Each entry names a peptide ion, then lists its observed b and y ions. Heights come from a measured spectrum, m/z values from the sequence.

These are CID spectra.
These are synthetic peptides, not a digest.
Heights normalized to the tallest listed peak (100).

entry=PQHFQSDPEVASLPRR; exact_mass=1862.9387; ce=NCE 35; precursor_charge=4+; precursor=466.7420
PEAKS
319.656|9 = b5++
342.201|36 = y9+++
350.217|4 = y6++
363.178|9 = b3
380.544|3 = y10+++
399.751|15 = y7++
420.685|39 = b7++
428.273|3 = y3
501.263|5 = y13+++
510.246|3 = b4
512.799|100 = y9++
533.733|3 = b9++
541.357|1 = y4
546.950|1 = y14+++
570.312|8 = y10++
613.828|29 = y11++
638.305|2 = b5
677.857|3 = y12++
840.363|5 = b7
$$$$

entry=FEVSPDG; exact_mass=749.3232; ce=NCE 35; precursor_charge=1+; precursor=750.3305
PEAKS
277.118|15 = b2
288.119|100 = y3
375.151|57 = y4
376.187|9 = b3
463.219|68 = b4
474.219|26 = y5
560.271|6 = b5
603.262|2 = y6
675.298|17 = b6
$$$$

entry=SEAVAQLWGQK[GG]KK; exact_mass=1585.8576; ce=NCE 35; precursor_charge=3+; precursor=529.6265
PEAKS
217.082|9 = b2
288.119|5 = b3
387.187|3 = b4
444.756|1 = y6++
501.298|1 = y7++
565.327|4 = y8++
600.846|29 = y9++
650.380|13 = y10++
685.899|100 = y11++
$$$$

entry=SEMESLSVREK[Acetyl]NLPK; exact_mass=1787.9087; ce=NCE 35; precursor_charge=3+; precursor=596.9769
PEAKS
217.082|8 = b2
348.122|2 = b3
463.775|3 = y7++
477.165|2 = b4
513.309|2 = y8++
556.825|5 = y9++
564.197|1 = b5
574.766|1 = b10++
613.367|4 = y10++
656.883|17 = y11++
721.404|24 = y12++
764.313|1 = b7
773.383|2 = b13++
786.924|100 = y13++
$$$$

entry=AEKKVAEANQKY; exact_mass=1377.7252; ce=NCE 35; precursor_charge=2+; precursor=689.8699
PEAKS
310.176|7 = y2
314.195|3 = b6++
329.182|5 = b3
438.235|1 = y3
457.277|12 = b4
471.256|2 = b9++
525.783|2 = y9++
535.285|8 = b10++
552.278|13 = y4
556.345|29 = b5
589.830|90 = y10++
599.333|100 = b11++
623.315|21 = y5
627.382|20 = b6
654.351|2 = y11++
752.357|12 = y6
756.425|22 = b7
823.394|33 = y7
827.462|11 = b8
922.463|44 = y8
941.505|9 = b9
1050.558|21 = y9
1069.564|19 = b10
1178.653|2 = y10
$$$$

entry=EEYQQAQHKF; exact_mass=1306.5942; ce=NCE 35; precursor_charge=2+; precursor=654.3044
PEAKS
259.092|11 = b2
294.181|33 = y2
431.240|39 = y3
507.717|6 = b8++
525.262|100 = y8++
559.299|22 = y4
571.765|33 = b9++
589.783|17 = y9++
630.336|39 = y5
678.273|6 = b5
749.310|6 = b6
758.394|17 = y6
877.369|11 = b7
886.453|17 = y7
1014.428|17 = b8
1049.516|17 = y8
$$$$

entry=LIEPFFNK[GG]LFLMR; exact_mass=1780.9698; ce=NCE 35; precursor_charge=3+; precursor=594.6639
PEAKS
227.175|13 = b2
306.159|3 = y2
340.202|1 = y5++
356.218|6 = b3
419.243|5 = y3
453.271|1 = b4
461.271|3 = y6++
518.292|19 = y7++
552.298|6 = b8++
566.312|23 = y4
608.840|2 = b9++
665.360|2 = y9++
679.396|7 = y5
682.374|6 = b10++
713.887|41 = y10++
747.408|14 = b6
778.408|100 = y11++
834.950|8 = y12++
861.451|3 = b7
921.534|16 = y6
1035.577|14 = y7
$$$$

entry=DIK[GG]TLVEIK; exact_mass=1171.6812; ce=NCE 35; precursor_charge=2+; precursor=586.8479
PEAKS
229.118|3 = b2
260.197|13 = y2
389.239|17 = y3
457.253|4 = b7++
471.256|33 = b3
472.792|100 = y7++
488.308|14 = y4
529.334|50 = y8++
572.304|4 = b4
601.392|11 = y5
685.388|11 = b5
702.440|54 = y6
784.456|15 = b6
913.499|10 = b7
944.578|23 = y7
1026.583|17 = b8
$$$$

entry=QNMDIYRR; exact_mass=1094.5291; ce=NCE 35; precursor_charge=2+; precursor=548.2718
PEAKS
175.119|17 = y1
304.187|100 = y4++
489.176|33 = b4
607.367|67 = y4
921.425|17 = b7
$$$$